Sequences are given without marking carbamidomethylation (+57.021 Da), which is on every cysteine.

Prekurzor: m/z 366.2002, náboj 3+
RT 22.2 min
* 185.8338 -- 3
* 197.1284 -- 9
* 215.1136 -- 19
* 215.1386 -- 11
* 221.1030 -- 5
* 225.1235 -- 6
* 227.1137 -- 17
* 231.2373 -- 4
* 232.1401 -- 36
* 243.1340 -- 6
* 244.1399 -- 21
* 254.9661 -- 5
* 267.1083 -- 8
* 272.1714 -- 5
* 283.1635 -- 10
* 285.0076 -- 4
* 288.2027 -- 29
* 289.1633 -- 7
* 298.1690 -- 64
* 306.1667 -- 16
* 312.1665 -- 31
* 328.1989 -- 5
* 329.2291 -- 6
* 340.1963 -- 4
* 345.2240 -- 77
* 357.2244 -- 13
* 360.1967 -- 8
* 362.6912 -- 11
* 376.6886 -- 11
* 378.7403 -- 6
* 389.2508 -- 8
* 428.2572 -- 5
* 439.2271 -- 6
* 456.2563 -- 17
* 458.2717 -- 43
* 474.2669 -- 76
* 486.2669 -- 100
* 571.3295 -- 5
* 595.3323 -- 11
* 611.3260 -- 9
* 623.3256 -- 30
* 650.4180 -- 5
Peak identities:
y(2) 232.14
y(3) 345.22
y(4) 474.27
y(5) 611.33
y(5)++ 306.17
b(2) 244.14
b(3) 357.22
b(4) 486.27
b(5) 623.33
b(5)++ 312.17
b(6)++ 376.69
y(2)-NH3 215.11
y(3)-NH3 328.20
y(4)-H2O 456.26
b(2)-NH3 227.11
b(3)-NH3 340.20
a(3) 329.23
a(4) 458.27
a(5) 595.33
precursor-H2O+++ 360.20
internal-LE-CO 215.14
internal-LE-H2O 225.12
internal-LE 243.13
internal-EH 267.11
Call: SRLEHELGR - 99%
Modifications: none
Formula: C45H77N17O15
Theoretical neutral mass: 1095.5785 Da
Precursor mass error: +0.2 ppm
Share of listed intensity explained: 75%
Cleavages seen: 6 of 8
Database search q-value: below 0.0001
Protein: Signal recognition particle receptor subunit beta (CTHT_0022040, G0S401)
Position in protein: 264-272
Precursor neutral mass: 1095.579 Da

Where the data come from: The material is from Thermochaetoides thermophila. Conditions of this sample: material: purified mitochondrial complex I. The digest was prepared with trypsin. Acquisition details: instrument Orbitrap Fusion Lumos, fragmentation HCD.